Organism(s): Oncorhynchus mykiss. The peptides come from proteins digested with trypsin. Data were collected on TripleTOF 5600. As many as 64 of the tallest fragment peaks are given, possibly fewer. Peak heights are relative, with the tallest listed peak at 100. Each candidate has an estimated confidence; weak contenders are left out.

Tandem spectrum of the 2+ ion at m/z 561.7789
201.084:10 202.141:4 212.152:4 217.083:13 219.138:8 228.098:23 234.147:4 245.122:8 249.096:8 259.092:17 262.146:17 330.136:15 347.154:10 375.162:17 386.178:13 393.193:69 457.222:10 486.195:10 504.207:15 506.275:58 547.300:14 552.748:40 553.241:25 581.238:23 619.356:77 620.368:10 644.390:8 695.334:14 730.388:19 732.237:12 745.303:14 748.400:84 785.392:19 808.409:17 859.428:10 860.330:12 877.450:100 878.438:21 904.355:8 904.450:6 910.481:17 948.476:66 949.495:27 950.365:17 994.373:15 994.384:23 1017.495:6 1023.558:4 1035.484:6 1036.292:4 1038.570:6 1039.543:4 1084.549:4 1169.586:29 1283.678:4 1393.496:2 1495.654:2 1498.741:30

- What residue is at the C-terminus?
  Arginine, written R.

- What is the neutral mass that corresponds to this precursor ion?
  Neutral mass = 2 × (m/z − 1.00728) = 1121.543 Da.

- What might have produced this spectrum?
  SSAEELLMSR
Confidence: 99%

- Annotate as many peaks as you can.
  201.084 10 internal AE
202.141 4 ?
212.152 4 ?
217.083 13 ?
219.138 8 ?
228.098 23 b(3)-H2O
234.147 4 ?
245.122 8 y(2)-NH3
249.096 8 ?
259.092 17 internal EE
262.146 17 y(2)
330.136 15 ?
347.154 10 ?
375.162 17 ?
386.178 13 ?
393.193 69 y(3)
457.222 10 ?
486.195 10 ?
504.207 15 ?
506.275 58 y(4)
547.300 14 ?
552.748 40 ?
553.241 25 ?
581.238 23 ?
619.356 77 y(5)
620.368 10 ?
644.390 8 ?
695.334 14 ?
730.388 19 y(6)-H2O
732.237 12 ?
745.303 14 ?
748.400 84 y(6)
785.392 19 ?
808.409 17 ?
859.428 10 y(7)-H2O
860.330 12 ?
877.450 100 y(7)
878.438 21 ?
904.355 8 ?
904.450 6 ?
910.481 17 ?
948.476 66 y(8)
949.495 27 ?
950.365 17 ?
994.373 15 ?
994.384 23 ?
1017.495 6 y(9)-H2O
1023.558 4 ?
1035.484 6 ?
1036.292 4 ?
1038.570 6 ?
1039.543 4 ?
1084.549 4 ?
1169.586 29 ?
1283.678 4 ?
1393.496 2 ?
1495.654 2 ?
1498.741 30 ?